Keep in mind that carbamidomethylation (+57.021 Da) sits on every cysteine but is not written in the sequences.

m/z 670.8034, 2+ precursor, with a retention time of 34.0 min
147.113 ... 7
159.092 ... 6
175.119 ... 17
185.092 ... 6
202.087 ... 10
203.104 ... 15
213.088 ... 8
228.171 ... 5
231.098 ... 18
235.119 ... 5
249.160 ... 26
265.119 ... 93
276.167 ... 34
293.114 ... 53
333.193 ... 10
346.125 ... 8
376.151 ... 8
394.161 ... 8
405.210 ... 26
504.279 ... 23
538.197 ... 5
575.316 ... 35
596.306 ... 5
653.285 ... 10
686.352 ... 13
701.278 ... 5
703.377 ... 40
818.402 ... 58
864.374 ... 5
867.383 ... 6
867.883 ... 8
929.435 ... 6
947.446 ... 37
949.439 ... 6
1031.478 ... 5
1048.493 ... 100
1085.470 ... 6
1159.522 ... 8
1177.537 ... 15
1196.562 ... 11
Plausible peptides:
1. YETEDQAVETR | 0.99
Theoretical neutral mass: 1339.5892 Da; Precursor error: +2.3 ppm; Intensity explained: 81%; Cleavages seen: 10 of 10; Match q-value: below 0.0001
Fragment ions: y1 at 175.12, int. ET-CO at 203.10, int. ET-H2O at 213.09, int. ET at 231.10, a2 at 265.12, y2 at 276.17, b2 at 293.11, int. TED at 346.13, b3-H2O at 376.15, b3 at 394.16, y3 at 405.21, y4 at 504.28, y5 at 575.32, y6-NH3 at 686.35, y6 at 703.38, y7 at 818.40, y8-H2O at 929.44, y8 at 947.45, y9 at 1048.49, y10-H2O at 1159.52, y10 at 1177.54

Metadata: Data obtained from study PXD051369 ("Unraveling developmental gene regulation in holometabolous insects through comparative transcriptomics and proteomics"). Organism: Bombyx mori. Cleaved with trypsin. Instrument = Orbitrap Exploris 480; fragmentation = HCD.